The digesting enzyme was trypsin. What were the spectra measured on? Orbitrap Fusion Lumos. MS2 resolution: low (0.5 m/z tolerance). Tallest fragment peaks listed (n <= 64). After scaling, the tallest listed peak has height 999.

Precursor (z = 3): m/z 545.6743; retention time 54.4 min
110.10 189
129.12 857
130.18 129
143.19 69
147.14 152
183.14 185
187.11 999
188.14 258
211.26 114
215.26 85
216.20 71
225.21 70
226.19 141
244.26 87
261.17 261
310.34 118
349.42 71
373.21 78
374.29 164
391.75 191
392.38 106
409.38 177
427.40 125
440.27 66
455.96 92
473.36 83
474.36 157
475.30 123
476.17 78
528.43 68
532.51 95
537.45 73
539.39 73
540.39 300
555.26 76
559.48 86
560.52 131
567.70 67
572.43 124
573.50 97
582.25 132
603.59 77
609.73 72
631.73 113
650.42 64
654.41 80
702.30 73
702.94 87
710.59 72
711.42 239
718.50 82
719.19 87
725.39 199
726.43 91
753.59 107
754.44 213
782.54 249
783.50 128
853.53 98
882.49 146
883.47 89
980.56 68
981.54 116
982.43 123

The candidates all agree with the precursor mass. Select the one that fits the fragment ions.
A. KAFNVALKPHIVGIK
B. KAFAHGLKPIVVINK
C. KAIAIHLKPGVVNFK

B, sequence KAFAHGLKPIVVINK. The matched b and y ions number 7 for A, 20 for B and 4 for C.

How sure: 0.99
Matched peaks: 129.12 = y1-H2O+ | 261.17 = y2+ | 782.54 = y7+ | 754.44 = y14++ | 725.39 = b7+ | 391.75 = y7++ | 110.10 = immonium H | 183.14 = b2-NH3+ | 374.29 = y3+ | 147.14 = y1+ | 783.50 = y7+ iso1 | 427.40 = b8++ | 572.43 = y5+ | 631.73 = b12++ | 853.53 = b8+ | 532.51 = b10++ | 455.96 = y8++ | 726.43 = b7+ iso1 | 473.36 = y4+ | 718.50 = y13++ | 555.26 = b5+ | 537.45 = b5-H2O+